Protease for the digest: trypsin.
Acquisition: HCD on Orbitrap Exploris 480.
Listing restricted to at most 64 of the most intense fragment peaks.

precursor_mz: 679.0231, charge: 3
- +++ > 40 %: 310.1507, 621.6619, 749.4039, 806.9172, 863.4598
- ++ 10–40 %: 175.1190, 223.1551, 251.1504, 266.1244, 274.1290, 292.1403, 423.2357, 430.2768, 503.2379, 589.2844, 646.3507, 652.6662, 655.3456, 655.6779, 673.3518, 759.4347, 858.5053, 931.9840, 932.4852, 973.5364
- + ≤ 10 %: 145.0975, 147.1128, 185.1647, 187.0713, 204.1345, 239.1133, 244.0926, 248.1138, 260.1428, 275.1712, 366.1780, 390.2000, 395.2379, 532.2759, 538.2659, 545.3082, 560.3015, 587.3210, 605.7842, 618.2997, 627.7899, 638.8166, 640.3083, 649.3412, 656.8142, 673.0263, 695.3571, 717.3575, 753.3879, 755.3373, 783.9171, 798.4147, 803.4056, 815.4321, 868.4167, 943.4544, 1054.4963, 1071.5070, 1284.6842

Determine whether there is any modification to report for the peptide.
Yes, modified as follows: deamidation on N5.

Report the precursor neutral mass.
With 1.00728 as the proton mass, (m/z − 1.00728) × 3 = 2034.047 Da.

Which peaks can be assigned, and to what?
ion	m/z
a2+	145.10
y1+	175.12
internal DA	187.07
internal HL-CO	223.16
internal TH	239.11
internal HL	251.15
b3-H2O+	292.14
b3+	310.15
internal HLN[Deamidated]	366.18
a4+	395.24
b4+	423.24
y4+	430.28
b5+	538.27
y5+	545.31
b11++	589.28
y17+++	621.66
b12++	638.82
y6+	646.35
y18+++	655.35
y18+++ isotope	655.68
prec-H2O+++	673.03
prec-NH3+++	673.35
b13++	695.36
y14++	749.40
y7+	759.43
y15++	806.92
y8+	858.51
y16++	863.46
y17++	931.98
y17++ isotope	932.49
y9+	973.54
y12+	1284.68

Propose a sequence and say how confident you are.
ATHLN[Deamidated]GRPVDDVLTDAIAR
Confidence in the match: 99%